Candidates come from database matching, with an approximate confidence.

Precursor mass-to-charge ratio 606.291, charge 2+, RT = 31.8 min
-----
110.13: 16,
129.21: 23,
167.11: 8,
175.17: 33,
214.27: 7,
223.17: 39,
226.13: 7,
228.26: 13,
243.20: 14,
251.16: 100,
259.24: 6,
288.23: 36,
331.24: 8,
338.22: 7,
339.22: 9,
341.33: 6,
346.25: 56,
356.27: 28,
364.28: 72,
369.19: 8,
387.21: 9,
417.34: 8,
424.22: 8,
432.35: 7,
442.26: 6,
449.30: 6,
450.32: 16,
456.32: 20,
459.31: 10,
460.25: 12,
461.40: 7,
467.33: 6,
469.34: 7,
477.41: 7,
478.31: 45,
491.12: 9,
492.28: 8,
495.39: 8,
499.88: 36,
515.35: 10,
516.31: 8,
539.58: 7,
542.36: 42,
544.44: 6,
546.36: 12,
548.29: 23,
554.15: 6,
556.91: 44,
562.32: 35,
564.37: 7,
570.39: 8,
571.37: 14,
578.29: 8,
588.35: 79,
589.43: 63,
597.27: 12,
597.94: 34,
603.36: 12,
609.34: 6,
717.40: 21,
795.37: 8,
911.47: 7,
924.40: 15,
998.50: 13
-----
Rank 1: VNSH[+57.0215]NGEELR [90%]
Molecular formula: C48H78N18O19
Backbone bonds with an ion: 9 of 9
Measured neutral mass: 1210.567 Da
Order not fixed by the main ion series: none
Annotation: y1 = 175.17 | y2 = 288.23 | y3 = 417.34 | y4 = 546.36 | y5 = 603.36 | y6 = 717.40 | y7 = 911.47 | y7(2+) = 456.32 | y8 = 998.50 | y8(2+) = 499.88 | y9(2+) = 556.91 | b2 = 214.27 | b4 = 495.39 | b5 = 609.34 | b7 = 795.37 | b8 = 924.40 | b4-H2O = 477.41 | b4-NH3 = 478.31 | a4 = 467.33 | precursor-H2O(2+) = 597.27

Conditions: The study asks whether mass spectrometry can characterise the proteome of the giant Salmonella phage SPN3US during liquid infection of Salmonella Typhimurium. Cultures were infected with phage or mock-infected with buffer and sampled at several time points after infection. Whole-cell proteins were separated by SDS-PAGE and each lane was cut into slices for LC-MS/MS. Enzyme used for proteolysis: trypsin. Spectrometer: Orbitrap Fusion Lumos. The fragment scans are low resolution (about ±0.5 m/z).